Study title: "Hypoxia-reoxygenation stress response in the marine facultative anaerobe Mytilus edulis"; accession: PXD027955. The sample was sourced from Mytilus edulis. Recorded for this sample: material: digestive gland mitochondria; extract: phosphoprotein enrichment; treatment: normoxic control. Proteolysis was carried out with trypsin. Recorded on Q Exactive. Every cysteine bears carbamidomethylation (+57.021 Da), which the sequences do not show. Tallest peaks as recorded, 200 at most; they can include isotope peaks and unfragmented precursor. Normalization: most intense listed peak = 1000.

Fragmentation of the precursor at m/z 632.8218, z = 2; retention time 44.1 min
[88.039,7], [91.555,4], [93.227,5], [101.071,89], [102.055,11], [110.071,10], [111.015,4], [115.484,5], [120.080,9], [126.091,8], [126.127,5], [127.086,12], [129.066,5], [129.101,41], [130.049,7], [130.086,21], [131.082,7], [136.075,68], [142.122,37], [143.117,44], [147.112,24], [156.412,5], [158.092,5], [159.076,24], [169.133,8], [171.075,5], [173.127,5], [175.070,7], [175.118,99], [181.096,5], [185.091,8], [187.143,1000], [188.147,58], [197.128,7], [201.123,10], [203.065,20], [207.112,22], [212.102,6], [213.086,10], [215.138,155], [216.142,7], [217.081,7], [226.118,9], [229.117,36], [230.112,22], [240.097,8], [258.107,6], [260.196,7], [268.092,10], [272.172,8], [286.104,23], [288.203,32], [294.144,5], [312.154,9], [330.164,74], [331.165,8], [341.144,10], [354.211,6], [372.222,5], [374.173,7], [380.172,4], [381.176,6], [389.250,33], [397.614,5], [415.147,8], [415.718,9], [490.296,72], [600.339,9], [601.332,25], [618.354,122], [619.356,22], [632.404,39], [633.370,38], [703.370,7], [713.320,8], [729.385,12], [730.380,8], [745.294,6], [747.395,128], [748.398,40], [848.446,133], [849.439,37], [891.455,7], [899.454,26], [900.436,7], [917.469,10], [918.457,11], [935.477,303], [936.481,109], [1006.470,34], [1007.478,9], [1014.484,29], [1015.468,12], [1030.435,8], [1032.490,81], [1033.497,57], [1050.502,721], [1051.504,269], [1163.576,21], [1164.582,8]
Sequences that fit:
* TLDSTEQTTLR (0.99)
Chemical formula: C51H89N15O22
Bond coverage: 10 of 10
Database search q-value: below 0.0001
Observed mass: 1263.629 Da
Order not fixed by the main ion series: none
Assigned peaks:
- a2, 187.14
- y9, 1050.50
- y8, 935.48
- y9 isotope, 1051.50
- b2, 215.14
- y7, 848.45
- y6, 747.40
- y5, 618.35
- y8 isotope, 936.48
- y1, 175.12
- Imm-Q, 101.07
- y9-H2O, 1032.49
- b3, 330.16
- y4, 490.30
- a2 isotope, 188.15
- y9-H2O isotope, 1033.50
- y6 isotope, 748.40
- internal-LD, 229.12
- y3, 389.25
- y2, 288.20
- y5-NH3, 601.33
- internal-QT, 230.11
- y5 isotope, 619.36
- y10, 1163.58
- internal-DS, 203.07
- y6-H2O, 729.39
- y8-NH3, 918.46
- Imm-E, 102.06
- y8-H2O, 917.47
- internal-LD-CO, 201.12
- y7-H2O²⁺, 415.72
- b3-H2O, 312.15
- y5-H2O, 600.34
- y10 isotope, 1164.58
- b3 isotope, 331.17
- internal-EQ-H2O, 240.10
- internal-DS-CO, 175.07
- Imm-D, 88.04
- b2-H2O, 197.13
- b2 isotope, 216.14
- internal-EQ, 258.11
- internal-QT-H2O, 212.10
- y3-NH3, 372.22
- y1-NH3, 158.09